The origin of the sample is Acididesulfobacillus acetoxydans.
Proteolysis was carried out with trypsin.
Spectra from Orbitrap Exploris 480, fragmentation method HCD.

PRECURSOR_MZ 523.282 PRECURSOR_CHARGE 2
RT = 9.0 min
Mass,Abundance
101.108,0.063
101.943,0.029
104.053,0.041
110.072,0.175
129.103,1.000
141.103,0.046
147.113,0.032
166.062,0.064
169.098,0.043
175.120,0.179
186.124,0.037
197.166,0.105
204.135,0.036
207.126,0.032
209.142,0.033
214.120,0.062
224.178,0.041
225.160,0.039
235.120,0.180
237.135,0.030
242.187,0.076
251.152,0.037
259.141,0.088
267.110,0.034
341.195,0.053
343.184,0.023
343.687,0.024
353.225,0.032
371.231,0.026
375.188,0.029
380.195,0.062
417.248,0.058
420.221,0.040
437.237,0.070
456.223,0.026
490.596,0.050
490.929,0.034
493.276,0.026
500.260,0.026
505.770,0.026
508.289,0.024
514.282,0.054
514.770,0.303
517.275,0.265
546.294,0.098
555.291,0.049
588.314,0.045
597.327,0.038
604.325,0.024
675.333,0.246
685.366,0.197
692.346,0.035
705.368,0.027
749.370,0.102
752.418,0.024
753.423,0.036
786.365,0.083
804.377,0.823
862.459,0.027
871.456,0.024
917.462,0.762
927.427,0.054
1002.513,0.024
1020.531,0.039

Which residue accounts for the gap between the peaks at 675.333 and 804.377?
Here the gap is 129.044, a match for glutamate (E) with its residue mass of 129.043.

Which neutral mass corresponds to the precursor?
1044.549 Da, the result of (m/z minus 1.00728) times 2.

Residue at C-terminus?
Arginine [R].

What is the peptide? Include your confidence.
KLEEEIER
Confidence: 99%
Competing matches: n/a

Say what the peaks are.
a1 (101.11); y1 (175.12); b2-H2O (224.18); b2-NH3 (225.16); b2 (242.19); b3 (371.23); y3 (417.25); p-H2O^2+ (514.28); p-NH3^2+ (514.77); y4 (546.29); y5 (675.33); y6-H2O (786.37); y6 (804.38); y7 (917.46)
Probable second peptide in the scan: MKLHELKPAPGSTR, charge 3, m/z 522.30; its peaks: y4 (420.22); y5 (517.28); y6 (588.31); y7 (685.37); b6 (752.42)